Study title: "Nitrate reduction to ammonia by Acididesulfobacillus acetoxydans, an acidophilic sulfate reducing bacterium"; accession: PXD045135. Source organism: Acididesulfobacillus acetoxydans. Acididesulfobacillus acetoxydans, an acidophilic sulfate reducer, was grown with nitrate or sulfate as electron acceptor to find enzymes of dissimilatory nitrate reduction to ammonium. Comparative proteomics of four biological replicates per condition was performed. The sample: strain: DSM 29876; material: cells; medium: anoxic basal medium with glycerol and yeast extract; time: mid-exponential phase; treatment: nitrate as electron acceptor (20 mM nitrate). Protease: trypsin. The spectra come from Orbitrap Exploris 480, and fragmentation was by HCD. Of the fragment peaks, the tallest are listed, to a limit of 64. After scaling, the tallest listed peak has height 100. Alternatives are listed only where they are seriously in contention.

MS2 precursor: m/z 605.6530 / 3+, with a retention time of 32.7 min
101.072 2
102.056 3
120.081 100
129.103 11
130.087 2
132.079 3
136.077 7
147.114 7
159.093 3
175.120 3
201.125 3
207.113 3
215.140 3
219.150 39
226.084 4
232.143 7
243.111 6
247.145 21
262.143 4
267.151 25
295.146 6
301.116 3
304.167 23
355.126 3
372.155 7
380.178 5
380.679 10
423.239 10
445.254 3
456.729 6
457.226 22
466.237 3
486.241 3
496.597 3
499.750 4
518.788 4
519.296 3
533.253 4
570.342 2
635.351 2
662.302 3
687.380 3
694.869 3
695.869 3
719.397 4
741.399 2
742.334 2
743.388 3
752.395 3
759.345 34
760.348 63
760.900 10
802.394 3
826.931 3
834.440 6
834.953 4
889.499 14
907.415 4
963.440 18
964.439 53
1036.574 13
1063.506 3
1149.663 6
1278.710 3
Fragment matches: 101.072 Imm-Q; 102.056 Imm-E; 120.081 Imm-F; 129.103 y1-18; 130.087 y1-17; 147.114 y1; 262.143 y2; 267.151 a2; 295.146 b2; 372.155 int. NQE; 445.254 y8^2+; 518.788 y9^2+; 694.869 y12-18^2+; 719.397 y6; 752.395 y13-17^2+; 760.900 y13^2+; 834.440 y14^2+; 889.499 y8; 1036.574 y9; 1149.663 y10; 1278.710 y11
Potential peptides:
#1 FFNQELFGLDKTLDK (confidence 99%)
Modified residues: none | Formula: C85H127N19O25 | Theoretical neutral mass: 1813.9251 Da | Mass error: +6.7 ppm | Share of listed intensity explained: 37% | Source protein: PrkA serine protein kinase C-terminal domain (DEACI_1900, A0A8S0XBH5) | Protein positions: 64-78 | Species: Acididesulfobacillus acetoxydans | Neutral mass: 1813.937 Da
Probable second peptide in the scan: FVGFPEWDGR/2 at m/z 605.29, with 175.120 y1; 232.143 y2; 247.145 b2; 304.167 b3; 533.253 y4; 759.345 y6; 963.440 y8